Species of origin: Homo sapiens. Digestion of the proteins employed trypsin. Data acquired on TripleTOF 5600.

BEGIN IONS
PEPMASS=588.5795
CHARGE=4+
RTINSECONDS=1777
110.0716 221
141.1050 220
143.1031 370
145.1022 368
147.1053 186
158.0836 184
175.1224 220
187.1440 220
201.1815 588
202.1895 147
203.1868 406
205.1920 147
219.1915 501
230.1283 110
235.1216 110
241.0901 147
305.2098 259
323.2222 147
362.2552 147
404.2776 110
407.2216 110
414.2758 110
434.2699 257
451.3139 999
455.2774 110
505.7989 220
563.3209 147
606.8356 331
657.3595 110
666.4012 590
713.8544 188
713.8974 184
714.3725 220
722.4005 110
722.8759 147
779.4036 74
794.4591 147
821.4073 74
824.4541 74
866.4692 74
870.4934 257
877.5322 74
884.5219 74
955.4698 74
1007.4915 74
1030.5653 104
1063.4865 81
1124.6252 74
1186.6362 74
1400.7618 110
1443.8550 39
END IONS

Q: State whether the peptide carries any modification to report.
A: Yes, it bears an iTRAQ 8-plex tag on the N-terminus, an iTRAQ 8-plex tag on K1 and an iTRAQ 8-plex tag on K13.

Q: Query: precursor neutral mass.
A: 2350.289 Da, i.e. (m/z − 1.00728) × 4.

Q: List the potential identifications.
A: [iTRAQ8plex]-K[iTRAQ8plex]GTDDSMTLQSQK[iTRAQ8plex] - 0.99

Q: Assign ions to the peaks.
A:
305.2098 → whole tag
451.3139 → y1+
505.7989 → b4++
563.3209 → b5++
606.8356 → b6++
666.4012 → y3+
714.3725 → b8-NH3++
722.8759 → b8++
779.4036 → b9++
794.4591 → y4+

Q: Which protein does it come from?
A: Histone deacetylase complex subunit SAP18 (SAP18, O00422), residues 114 to 126.

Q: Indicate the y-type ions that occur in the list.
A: y1, y3 and y4.